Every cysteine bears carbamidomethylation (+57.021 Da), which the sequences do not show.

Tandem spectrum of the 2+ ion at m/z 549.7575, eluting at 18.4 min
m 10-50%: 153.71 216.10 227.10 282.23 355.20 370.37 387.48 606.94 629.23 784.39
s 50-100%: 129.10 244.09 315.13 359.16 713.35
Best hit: NEAAPEKPQD
Confidence: highly likely
Alternative assignments: none
Modifications: none | Intensity explained: 72% | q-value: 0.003 | Observed mass: 1097.500 Da | Residues whose order the peaks leave open: N1-E2, P5-K7, P8-D10
Ions assigned: a2 at 216.10; internal PE at 227.10; b2 at 244.09; b3 at 315.13; internal PEK at 355.20; y3 at 359.16; y6 at 713.35; y7 at 784.39

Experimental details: The proteins had been digested by Asp-N. Acquisition: HCD on Orbitrap Exploris 480.